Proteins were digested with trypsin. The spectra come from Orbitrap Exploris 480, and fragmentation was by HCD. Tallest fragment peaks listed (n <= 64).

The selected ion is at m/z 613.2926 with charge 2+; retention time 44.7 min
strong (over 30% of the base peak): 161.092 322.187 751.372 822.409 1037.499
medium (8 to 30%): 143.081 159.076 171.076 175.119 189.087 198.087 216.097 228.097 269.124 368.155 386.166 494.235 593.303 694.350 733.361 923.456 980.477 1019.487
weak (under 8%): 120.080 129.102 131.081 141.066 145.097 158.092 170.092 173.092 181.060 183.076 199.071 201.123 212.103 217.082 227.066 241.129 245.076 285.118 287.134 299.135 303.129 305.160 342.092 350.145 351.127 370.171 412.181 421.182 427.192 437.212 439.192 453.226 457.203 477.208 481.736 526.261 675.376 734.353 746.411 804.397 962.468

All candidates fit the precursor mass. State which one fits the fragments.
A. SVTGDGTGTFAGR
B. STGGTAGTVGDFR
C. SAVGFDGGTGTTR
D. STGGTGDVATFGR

B (STGGTAGTVGDFR). Compare the matched b and y ions: 1 for A, 13 for B, 2 for C and 7 for D.

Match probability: 99%
Labelled peaks:
ion	m/z
y2	322.19
y7	751.37
y8	822.41
y11	1037.50
a2	161.09
y4	494.24
b2	189.09
y5	593.30
y6	694.35
y10	980.48
y9	923.46
b2-H2O	171.08
b3-H2O	228.10
int TGG	216.10
y11-H2O	1019.49
y1	175.12
int TGG-H2O	198.09
int TG	159.08
y7-H2O	733.36
b5-H2O	386.17
b4	303.13
y8-H2O	804.40
b6-H2O	457.20
y10-H2O	962.47
int TA	173.09
y9-H2O(2+)	453.23
y2-NH3	305.16
int TG-CO	131.08
y3	437.21
y4-NH3	477.21
y10-H2O(2+)	481.74
int TA-CO	145.10
imm F	120.08
b4-H2O	285.12
int TV	201.12
y1-NH3	158.09
int GGTA	287.13
int TG-H2O	141.07